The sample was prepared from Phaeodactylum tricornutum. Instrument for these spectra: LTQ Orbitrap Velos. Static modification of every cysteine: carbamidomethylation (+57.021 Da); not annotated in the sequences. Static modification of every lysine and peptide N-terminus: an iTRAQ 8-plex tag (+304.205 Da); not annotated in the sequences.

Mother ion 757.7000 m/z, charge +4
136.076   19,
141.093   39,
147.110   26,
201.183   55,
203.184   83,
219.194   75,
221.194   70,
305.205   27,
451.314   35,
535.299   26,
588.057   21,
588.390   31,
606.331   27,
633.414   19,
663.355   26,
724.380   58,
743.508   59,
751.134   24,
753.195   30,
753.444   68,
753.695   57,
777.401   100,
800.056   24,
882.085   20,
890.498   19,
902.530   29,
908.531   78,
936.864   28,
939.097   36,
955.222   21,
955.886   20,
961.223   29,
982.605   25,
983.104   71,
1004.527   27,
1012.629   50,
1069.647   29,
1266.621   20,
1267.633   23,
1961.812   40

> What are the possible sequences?
TEAGNLNFDYLGLKKK (0.99)

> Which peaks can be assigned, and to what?
ion	m/z
y1	451.314
y5++	743.508
y6++	800.056
y7+++	588.057
y8++	939.097
y9++	1012.629
y10++	1069.647
y11+++	751.134
b2	535.299
b3	606.331
b4	663.355
b5	777.401
b7	1004.527
b9	1266.621
precursor-H2O++++	753.195
precursor-NH3++++	753.444
imm. Y	136.076
intact tag	305.205
y7+++ M+1	588.390
precursor-NH3++++ M+1	753.695
b9 M+1	1267.633

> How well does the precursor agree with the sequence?
With a calculated m/z of 757.7033, the error comes to -4.3 ppm.